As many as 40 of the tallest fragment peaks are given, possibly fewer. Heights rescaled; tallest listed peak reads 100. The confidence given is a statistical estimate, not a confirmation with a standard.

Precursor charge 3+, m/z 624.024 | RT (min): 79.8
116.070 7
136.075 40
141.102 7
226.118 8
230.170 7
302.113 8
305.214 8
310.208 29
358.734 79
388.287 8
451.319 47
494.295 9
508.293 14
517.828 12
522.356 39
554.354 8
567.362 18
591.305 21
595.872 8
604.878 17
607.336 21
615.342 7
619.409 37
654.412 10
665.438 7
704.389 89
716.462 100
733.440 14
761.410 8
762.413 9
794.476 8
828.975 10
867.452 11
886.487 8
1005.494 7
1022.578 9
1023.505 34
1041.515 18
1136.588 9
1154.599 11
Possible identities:
* [TMTpro]-GDGGLYSSLPPAK[TMTpro]: near certain, 99%
Modified residues: a TMTpro tag on the N-terminus and a TMTpro tag on K13; Theoretical neutral mass: 1869.0493 Da; Protein: Tumor necrosis factor receptor superfamily member 16 (NGFR, P08138); Stretches of unproven order: G1-G4
Identified fragments: 136.075 imm Y | 305.214 intact tag | 310.208 y3 2+ | 358.734 y4 2+ | 451.319 y1 | 522.356 y2 | 591.305 b4 | 619.409 y3 | 704.389 b5 | 716.462 y4 | 867.452 b6 | 1023.505 b8-H2O | 1041.515 b8 | 1136.588 b9-H2O | 1154.599 b9

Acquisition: The sample analysed here came from Homo sapiens. The study asks how threonine and the tRNA t6A-modifying enzyme YRDC support elevated translation in glioblastoma stem cells. Proteomes of patient-derived glioblastoma stem cells grown in control or threonine-altered medium were compared using multiplexed TMTpro labelling. Recorded for this sample: strain: GSC456; material: glioblastoma stem cells; health: glioblastoma; fraction: 04. The peptides come from proteins digested with trypsin. The fragmentation method was HCD, and the measurements were made on Orbitrap Fusion Lumos.